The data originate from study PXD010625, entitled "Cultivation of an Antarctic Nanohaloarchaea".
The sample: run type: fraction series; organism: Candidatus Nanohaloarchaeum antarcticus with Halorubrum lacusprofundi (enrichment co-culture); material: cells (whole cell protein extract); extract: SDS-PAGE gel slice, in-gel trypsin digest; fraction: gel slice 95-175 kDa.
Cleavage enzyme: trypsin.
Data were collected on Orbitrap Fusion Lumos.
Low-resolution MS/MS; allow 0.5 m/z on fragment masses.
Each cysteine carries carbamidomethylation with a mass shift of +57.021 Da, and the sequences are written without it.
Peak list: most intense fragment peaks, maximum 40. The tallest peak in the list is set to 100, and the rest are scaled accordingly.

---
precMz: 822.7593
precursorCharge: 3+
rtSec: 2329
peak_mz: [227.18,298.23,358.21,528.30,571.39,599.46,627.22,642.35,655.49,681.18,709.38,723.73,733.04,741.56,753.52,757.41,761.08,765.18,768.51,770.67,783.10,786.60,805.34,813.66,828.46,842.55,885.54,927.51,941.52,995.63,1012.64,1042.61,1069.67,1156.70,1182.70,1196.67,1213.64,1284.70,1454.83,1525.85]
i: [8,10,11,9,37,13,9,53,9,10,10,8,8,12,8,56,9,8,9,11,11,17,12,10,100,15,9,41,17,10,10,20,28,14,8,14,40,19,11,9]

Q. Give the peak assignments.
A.
571.39 y5
642.35 y6 +A
757.41 y7 +D
828.46 y8 +A
927.51 y9 +V
1042.61 y10 +D
1156.70 y11 +N
1213.64 y12 +G
1284.70 y13 +A
1454.83 y15 +GL
1525.85 y16 +A
227.18 b2 +LL
298.23 b3 +A
528.30 b5 +VM
599.46 b6 +A
842.55 b8 +NE
941.52 b9 +V
1012.64 b10 +A
1069.67 b11 +G
1182.70 b12 +L
627.22 b13++ +A
770.67 b16++ +GND
1196.67 y12-NH3
995.63 b10-NH3

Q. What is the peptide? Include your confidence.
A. LLAVMANEVAGLAGNDVADAPAIDR
Assignment confidence: firm, 99%

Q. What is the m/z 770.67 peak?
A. That peak, m/z 770.67, is b16++: the first 16 residues (LLAVMANEVAGLAGND), charge 2+.